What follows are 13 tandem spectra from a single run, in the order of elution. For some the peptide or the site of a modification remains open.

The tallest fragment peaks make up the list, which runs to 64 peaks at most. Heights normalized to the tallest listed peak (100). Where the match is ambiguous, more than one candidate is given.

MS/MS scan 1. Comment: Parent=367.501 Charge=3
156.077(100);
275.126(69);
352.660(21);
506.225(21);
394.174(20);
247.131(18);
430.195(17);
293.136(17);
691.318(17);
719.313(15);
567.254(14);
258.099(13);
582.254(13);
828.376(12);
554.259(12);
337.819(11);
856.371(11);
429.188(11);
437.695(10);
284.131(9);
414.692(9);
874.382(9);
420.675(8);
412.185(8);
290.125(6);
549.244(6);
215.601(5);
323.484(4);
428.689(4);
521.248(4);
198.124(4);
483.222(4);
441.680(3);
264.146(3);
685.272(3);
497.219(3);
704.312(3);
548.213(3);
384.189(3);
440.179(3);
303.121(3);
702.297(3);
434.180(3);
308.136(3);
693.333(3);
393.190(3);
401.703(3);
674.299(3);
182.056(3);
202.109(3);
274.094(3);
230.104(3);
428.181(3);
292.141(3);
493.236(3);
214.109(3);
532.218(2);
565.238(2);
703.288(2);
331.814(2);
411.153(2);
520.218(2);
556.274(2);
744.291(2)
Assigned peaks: none made
Interpretation: none found

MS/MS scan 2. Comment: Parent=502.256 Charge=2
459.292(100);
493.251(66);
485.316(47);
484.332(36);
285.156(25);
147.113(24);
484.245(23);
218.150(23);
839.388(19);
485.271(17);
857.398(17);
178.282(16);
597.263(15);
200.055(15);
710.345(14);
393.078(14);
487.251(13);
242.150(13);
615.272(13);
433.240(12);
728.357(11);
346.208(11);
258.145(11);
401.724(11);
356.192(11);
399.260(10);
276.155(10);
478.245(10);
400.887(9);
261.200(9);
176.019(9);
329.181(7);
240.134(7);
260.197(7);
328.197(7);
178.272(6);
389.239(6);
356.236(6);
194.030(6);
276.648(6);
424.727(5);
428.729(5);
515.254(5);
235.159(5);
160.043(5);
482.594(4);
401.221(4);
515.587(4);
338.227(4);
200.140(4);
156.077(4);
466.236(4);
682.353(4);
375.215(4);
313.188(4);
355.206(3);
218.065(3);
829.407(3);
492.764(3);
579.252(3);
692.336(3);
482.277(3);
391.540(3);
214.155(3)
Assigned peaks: none made
Interpretation: no peptide assigned

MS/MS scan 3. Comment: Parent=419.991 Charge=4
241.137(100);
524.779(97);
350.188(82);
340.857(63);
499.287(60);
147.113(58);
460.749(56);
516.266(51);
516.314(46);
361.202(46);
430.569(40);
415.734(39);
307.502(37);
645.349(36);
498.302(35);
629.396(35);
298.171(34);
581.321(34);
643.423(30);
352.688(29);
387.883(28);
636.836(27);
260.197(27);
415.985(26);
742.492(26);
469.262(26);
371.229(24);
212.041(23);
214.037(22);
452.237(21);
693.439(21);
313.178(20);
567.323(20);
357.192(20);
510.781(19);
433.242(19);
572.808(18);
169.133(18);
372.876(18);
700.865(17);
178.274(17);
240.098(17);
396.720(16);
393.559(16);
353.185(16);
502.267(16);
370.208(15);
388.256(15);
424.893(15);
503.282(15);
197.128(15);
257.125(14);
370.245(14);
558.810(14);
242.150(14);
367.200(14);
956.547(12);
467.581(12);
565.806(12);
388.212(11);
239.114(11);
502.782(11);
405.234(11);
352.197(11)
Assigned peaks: none made
Interpretation: unidentified

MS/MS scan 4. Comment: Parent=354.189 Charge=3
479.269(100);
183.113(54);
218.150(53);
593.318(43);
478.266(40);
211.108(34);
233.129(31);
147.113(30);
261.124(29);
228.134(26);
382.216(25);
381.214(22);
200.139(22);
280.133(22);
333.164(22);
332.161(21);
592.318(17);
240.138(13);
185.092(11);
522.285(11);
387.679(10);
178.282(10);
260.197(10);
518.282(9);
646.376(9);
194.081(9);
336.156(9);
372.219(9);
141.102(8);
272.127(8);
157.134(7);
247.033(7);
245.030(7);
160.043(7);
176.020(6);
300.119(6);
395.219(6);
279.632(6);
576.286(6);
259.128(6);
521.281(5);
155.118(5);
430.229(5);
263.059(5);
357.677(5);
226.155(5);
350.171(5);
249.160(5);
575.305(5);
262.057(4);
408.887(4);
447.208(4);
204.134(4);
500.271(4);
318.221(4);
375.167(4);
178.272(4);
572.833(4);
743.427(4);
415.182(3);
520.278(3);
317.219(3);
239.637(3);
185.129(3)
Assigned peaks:
147.11: y_1
185.09: b_2-18
260.20: y_2
300.12: b_3-18
372.22: y_6^2+
415.18: b_4
500.27: y_4-18
518.28: y_4
646.38: y_5
743.43: y_6
Interpretation: TTDPKEEIK, likely

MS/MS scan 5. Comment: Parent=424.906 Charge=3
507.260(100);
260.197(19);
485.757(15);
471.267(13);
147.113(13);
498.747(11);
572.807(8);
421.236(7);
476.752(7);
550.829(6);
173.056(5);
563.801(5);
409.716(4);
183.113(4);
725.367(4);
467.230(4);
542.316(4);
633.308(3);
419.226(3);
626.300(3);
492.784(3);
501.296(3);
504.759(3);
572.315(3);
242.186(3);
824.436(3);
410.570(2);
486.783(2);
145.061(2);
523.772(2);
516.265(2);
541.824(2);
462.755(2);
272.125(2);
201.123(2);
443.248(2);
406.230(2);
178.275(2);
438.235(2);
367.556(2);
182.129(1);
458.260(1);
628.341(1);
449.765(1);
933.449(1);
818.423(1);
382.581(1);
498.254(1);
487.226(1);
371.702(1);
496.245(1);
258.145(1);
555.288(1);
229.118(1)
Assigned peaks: none made
Interpretation: none found

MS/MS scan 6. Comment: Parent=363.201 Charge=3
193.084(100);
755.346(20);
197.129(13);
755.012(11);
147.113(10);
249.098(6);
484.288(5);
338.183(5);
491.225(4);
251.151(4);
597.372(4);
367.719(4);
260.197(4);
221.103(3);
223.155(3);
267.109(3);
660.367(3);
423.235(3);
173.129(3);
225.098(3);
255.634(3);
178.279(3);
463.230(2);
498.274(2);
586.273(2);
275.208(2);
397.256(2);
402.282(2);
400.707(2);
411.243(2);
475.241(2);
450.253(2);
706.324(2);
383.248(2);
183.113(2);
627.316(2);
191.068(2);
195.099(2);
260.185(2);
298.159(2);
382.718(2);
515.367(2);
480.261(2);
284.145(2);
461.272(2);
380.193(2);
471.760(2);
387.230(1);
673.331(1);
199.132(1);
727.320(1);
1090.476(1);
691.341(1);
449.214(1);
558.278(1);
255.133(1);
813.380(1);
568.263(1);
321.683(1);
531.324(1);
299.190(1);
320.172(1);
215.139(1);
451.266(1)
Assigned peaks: none made
Interpretation: unknown

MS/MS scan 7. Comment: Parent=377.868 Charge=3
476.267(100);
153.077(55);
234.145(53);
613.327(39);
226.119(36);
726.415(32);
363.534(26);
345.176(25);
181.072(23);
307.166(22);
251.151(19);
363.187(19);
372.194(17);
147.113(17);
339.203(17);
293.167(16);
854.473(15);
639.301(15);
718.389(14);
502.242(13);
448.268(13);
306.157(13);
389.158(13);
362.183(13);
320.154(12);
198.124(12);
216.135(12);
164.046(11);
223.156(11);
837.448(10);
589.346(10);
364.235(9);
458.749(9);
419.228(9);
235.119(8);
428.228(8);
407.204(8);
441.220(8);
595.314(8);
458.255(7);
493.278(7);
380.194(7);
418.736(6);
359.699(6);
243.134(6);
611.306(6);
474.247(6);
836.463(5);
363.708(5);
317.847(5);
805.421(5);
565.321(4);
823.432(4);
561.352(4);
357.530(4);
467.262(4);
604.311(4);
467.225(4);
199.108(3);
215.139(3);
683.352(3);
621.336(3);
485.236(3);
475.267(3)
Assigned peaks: none made
Interpretation: no confident match

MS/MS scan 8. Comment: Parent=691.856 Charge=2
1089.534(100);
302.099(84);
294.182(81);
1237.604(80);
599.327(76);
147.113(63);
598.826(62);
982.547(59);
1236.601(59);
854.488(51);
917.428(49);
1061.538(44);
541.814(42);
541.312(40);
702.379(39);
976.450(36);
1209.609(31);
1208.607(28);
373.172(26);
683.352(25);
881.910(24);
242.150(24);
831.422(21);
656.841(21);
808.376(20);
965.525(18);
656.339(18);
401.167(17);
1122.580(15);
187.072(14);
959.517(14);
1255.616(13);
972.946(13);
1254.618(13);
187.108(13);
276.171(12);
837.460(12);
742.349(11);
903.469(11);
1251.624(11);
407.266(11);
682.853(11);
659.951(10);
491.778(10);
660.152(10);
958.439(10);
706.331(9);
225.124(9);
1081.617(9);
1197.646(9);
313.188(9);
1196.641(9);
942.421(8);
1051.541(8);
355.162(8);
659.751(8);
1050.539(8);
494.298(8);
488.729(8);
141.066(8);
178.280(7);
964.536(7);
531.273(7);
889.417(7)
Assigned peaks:
147.11: y_1
187.07: b_2
276.17: y_2-18
294.18: y_2
302.10: b_3
407.27: y_3
488.73: b_8^2+
541.31: y_8^2+
541.81: y_8^2+ isotope
598.83: y_9^2+
599.33: y_9^2+ isotope
682.85: parent-18^2+
958.44: b_8-18
976.45: b_8
1061.54: a_9
1081.62: y_8
1089.53: b_9
1196.64: y_9
1197.65: y_9 isotope
1208.61: a_10
1209.61: a_10 isotope
1236.60: b_10
1237.60: b_10 isotope
Interpretation: EGDNRYLQLFK, toss-up

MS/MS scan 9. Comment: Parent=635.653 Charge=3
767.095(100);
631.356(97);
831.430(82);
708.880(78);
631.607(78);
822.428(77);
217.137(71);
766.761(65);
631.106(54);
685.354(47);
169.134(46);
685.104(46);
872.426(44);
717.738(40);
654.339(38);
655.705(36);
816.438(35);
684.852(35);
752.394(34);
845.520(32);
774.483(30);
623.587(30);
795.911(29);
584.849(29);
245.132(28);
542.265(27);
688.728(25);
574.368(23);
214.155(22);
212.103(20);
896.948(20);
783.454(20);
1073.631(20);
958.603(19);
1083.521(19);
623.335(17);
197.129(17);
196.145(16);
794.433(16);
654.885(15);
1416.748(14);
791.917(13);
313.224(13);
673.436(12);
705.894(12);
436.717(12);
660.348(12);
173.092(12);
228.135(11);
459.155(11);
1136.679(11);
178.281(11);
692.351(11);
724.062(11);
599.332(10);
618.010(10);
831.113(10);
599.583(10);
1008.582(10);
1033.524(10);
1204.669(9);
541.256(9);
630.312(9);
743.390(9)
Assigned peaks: none made
Interpretation: unidentified

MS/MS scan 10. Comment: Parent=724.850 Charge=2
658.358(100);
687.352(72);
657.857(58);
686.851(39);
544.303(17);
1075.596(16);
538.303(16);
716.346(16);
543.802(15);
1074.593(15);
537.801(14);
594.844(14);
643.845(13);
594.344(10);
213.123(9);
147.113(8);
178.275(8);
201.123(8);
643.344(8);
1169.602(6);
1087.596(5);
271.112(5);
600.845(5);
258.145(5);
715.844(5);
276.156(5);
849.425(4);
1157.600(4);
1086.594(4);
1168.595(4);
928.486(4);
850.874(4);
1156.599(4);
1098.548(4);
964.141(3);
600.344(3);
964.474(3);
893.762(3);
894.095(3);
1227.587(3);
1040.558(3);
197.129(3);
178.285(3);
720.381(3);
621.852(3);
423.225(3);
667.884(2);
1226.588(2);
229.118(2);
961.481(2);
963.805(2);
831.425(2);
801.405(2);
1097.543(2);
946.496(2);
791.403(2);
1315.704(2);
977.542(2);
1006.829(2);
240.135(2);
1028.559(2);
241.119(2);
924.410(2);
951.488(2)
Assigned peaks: none made
Interpretation: no peptide assigned

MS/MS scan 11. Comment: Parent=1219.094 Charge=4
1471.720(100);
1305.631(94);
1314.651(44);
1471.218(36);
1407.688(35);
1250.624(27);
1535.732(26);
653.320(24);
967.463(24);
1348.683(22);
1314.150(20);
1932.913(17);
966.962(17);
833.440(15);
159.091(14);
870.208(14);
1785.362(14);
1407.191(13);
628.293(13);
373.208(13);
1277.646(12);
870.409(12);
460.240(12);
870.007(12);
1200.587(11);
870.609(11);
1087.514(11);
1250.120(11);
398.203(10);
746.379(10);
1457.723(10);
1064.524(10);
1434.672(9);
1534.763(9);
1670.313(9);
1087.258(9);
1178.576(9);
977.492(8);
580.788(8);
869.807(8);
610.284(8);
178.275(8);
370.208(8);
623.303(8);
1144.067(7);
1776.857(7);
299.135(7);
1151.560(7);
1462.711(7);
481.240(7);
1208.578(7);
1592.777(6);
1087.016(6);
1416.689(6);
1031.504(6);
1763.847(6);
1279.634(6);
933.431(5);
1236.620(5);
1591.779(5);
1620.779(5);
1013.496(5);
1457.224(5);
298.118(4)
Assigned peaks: none made
Interpretation: no confident match

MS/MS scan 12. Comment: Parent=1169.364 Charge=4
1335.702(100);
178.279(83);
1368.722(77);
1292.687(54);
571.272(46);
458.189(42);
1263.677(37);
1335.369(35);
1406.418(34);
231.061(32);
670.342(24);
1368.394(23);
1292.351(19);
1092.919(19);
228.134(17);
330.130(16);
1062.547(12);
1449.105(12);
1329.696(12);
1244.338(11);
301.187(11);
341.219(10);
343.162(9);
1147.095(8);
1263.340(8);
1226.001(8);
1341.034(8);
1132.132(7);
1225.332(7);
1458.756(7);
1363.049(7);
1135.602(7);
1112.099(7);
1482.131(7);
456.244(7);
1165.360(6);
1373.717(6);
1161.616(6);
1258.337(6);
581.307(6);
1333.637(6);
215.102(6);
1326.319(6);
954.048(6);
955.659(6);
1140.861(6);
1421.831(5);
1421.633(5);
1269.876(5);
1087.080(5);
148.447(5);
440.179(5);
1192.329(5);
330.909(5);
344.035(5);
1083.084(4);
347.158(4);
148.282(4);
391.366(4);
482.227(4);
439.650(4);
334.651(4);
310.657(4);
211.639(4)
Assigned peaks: none made
Interpretation: no peptide assigned

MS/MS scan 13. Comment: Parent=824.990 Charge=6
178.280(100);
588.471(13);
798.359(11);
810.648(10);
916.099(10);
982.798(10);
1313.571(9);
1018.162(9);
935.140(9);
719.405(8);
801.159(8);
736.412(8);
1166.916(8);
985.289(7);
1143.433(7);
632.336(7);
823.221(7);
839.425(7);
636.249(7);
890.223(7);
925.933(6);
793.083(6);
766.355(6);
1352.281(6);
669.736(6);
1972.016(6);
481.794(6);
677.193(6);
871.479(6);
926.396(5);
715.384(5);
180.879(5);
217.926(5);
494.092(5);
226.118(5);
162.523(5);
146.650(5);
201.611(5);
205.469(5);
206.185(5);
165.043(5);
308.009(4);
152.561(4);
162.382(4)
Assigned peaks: none made
Interpretation: not identified

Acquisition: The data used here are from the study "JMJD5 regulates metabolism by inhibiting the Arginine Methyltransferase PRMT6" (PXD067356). Organisms in this study: Homo sapiens and Mus musculus. Sample details: genotype: JMJD5 catalytically dead mutant. The protease used was trypsin. Fragmentation by HCD; spectra measured on Orbitrap Fusion Lumos.